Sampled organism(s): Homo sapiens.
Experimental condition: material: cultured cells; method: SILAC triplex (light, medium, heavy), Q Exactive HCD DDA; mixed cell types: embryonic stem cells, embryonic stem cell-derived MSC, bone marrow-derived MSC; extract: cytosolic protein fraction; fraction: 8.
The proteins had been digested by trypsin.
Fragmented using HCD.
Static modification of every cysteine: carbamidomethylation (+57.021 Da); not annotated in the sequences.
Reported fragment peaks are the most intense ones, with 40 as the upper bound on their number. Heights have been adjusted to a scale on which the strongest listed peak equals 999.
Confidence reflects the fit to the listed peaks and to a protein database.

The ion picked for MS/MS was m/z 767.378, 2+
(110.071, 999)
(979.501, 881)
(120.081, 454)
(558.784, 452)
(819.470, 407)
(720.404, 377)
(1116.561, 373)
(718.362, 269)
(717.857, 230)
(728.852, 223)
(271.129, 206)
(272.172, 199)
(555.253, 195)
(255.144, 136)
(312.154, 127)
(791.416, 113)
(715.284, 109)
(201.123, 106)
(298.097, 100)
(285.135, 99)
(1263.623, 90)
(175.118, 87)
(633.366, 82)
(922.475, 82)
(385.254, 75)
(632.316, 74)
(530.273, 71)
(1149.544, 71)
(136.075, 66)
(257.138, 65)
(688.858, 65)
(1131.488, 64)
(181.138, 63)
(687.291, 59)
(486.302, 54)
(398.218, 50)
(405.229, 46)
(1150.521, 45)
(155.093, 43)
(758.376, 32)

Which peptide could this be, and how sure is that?
[Acetyl]-DLFHCVSFTLPR
Confidence in the match: confident, 99%
Lower-ranked matches: none close

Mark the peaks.
110.071 is imm. H | 120.081 is imm. F | 175.118 is y1 | 255.144 is y2-NH3 | 257.138 is FH-CO internal | 271.129 is b2 | 272.172 is y2 | 285.135 is FH internal | 298.097 is HC internal | 385.254 is y3 | 398.218 is LFH internal | 486.302 is y4 | 555.253 is b4 | 558.784 is y9++ | 632.316 is y10++ | 633.366 is y5 | 687.291 is a5 | 688.858 is y11++ | 715.284 is b5 | 720.404 is y6 | 758.376 is p-H2O++ | 819.470 is y7 | 979.501 is y8 | 1116.561 is y9 | 1131.488 is b9-H2O | 1263.623 is y10

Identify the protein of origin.
Pregnancy zone protein (PZP, P20742), residues 81 to 92.

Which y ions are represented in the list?
y1, y2, y3, y4, y5, y6, y7, y8, y9, y10 and y11.